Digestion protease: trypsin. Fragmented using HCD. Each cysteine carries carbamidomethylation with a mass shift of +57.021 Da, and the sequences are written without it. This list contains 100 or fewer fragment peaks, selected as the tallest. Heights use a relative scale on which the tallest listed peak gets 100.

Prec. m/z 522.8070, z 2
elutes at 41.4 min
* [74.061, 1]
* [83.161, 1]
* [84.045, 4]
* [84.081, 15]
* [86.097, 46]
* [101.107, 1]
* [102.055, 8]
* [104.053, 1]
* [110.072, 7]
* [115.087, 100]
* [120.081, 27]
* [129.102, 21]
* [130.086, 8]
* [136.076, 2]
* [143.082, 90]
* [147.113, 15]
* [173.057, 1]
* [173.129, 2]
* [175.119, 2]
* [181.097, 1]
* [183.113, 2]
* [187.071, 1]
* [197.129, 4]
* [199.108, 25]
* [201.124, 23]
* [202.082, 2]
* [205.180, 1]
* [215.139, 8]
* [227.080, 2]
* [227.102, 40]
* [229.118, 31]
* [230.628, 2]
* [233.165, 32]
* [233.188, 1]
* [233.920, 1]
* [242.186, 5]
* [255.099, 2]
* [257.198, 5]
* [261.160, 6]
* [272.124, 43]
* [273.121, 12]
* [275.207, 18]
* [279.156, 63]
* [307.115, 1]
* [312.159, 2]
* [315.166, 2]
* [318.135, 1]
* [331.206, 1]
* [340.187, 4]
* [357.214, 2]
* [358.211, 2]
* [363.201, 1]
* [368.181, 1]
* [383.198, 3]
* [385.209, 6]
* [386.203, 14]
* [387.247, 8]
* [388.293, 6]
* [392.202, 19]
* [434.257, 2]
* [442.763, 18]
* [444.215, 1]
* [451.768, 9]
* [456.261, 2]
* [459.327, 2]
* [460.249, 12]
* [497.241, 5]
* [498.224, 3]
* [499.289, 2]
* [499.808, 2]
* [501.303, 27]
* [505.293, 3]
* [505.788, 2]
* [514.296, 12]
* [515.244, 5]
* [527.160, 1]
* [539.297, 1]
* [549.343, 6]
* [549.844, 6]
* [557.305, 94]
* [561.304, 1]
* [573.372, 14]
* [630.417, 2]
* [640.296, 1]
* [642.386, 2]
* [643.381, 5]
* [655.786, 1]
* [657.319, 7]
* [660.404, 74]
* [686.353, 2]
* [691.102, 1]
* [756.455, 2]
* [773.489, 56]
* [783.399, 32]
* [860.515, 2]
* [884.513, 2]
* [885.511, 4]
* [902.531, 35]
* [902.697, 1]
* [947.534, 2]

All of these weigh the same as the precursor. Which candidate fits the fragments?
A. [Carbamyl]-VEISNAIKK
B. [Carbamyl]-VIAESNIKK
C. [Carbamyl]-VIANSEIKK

A

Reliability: 99%
Peak labels: 147.113 (y1), 275.207 (y2), 388.293 (y3), 459.327 (y4), 573.372 (y5), 660.404 (y6), 773.489 (y7), 387.247 (y7^2+), 902.531 (y8), 451.768 (y8^2+), 143.082 (b1), 272.124 (b2), 385.209 (b3), 657.319 (b6), 129.102 (y1-H2O), 130.086 (y1-NH3), 257.198 (y2-H2O), 643.381 (y6-NH3), 756.455 (y7-NH3), 884.513 (y8-H2O), 885.511 (y8-NH3), 442.763 (y8-H2O^2+), 640.296 (b6-NH3), 115.087 (a1), 357.214 (a3), 514.296 (prec-NH3^2+), 173.129 (int IS-CO), 183.113 (int IS-H2O), 201.124 (int IS), 202.082 (int SN), 242.186 (int IK), 273.121 (int SNA), 315.166 (int ISN), 386.203 (int ISNA), 84.045 (imm E-H2O), 84.081 (imm K-NH3), 86.097 (imm L/I), 101.107 (imm K), 102.055 (imm E)